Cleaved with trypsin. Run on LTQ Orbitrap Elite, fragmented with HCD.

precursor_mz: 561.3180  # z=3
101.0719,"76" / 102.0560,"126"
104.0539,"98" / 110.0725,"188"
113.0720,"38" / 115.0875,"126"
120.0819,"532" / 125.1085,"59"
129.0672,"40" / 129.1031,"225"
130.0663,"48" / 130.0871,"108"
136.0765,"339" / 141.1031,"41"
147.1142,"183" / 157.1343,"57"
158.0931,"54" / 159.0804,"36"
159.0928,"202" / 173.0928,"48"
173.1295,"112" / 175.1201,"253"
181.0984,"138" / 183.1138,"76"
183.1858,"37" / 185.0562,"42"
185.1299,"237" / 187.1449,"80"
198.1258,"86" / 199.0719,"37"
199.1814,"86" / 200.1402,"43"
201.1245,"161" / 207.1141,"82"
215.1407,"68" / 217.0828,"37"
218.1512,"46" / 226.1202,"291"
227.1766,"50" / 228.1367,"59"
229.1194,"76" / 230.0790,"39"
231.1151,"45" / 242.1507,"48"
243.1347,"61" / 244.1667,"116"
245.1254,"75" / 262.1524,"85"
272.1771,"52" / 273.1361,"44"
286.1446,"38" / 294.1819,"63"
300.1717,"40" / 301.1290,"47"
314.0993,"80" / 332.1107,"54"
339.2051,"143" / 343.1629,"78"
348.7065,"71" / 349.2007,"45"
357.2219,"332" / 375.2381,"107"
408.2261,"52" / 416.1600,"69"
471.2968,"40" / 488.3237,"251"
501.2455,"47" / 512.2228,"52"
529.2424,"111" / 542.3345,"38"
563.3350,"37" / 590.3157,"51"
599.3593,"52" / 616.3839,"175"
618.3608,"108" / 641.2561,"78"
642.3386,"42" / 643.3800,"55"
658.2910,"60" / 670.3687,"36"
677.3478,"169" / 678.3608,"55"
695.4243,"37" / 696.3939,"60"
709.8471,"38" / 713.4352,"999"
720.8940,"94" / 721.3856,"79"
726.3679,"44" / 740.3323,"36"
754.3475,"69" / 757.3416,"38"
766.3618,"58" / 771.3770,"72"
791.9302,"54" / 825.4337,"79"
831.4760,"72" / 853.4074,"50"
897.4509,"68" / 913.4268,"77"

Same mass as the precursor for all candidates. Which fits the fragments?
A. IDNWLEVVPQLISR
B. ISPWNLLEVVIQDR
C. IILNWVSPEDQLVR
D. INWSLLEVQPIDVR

A
Looking at matched b and y ions, we get 11 for A, 2 for B, 2 for C and 4 for D.

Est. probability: 99%
Fragment annotation: {"175.1201": "y1", "262.1524": "y2", "375.2381": "y3", "488.3237": "y4", "616.3839": "y5", "713.4352": "y6", "357.2219": "y6²⁺", "229.1194": "b2", "343.1629": "b3", "529.2424": "b4", "771.3770": "b6", "158.0931": "y1-NH3", "245.1254": "y2-NH3", "471.2968": "y4-NH3", "599.3593": "y5-NH3", "695.4243": "y6-H2O", "348.7065": "y6-NH3²⁺", "512.2228": "b4-NH3", "754.3475": "b6-NH3", "853.4074": "b7-NH3", "201.1245": "a2", "501.2455": "a4", "339.2051": "int. PQL", "416.1600": "int. DNW", "101.0719": "Q immonium", "102.0560": "E immonium", "159.0928": "W immonium"}